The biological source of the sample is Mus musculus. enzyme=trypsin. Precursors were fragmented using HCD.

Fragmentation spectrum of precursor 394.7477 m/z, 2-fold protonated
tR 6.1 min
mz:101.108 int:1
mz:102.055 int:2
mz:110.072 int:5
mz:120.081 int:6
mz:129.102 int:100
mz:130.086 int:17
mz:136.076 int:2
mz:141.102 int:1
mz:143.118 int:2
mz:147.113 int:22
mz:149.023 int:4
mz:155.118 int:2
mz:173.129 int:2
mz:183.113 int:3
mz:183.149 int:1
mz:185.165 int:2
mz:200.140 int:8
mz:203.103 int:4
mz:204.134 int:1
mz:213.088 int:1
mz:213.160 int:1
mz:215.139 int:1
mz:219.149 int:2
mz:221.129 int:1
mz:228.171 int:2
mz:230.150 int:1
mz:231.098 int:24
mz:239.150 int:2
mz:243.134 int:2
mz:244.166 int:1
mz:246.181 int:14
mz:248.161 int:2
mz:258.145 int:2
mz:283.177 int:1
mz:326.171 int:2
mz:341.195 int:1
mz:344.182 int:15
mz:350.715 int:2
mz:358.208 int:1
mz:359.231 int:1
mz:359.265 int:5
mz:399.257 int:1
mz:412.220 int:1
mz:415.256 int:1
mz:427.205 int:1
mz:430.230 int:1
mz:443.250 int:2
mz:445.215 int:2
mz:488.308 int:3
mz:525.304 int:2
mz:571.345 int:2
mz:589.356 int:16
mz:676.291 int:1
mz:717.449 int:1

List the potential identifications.
1. AKTEIVK: 0.99

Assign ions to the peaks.
129.102 -> y1-H2O, 147.113 -> y1, 130.086 -> y1-NH3, 589.356 -> y5, 344.182 -> internal TEI, 246.181 -> y2, 200.140 -> b2, 359.265 -> y3, 183.113 -> b2-NH3, 488.308 -> y4, 350.715 -> y6-NH3²⁺, 326.171 -> internal TEI-H2O, 228.171 -> y2-H2O, 443.250 -> internal TEIV, 571.345 -> y5-H2O, 525.304 -> b5-H2O, 102.055 -> Imm-E, 430.230 -> b4, 359.231 -> y6²⁺, 101.108 -> Imm-K, 283.177 -> b3-H2O, 717.449 -> y6, 412.220 -> b4-H2O

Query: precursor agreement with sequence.
Calc. m/z 394.7475, error +0.6 ppm.

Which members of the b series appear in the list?
b2 and b4.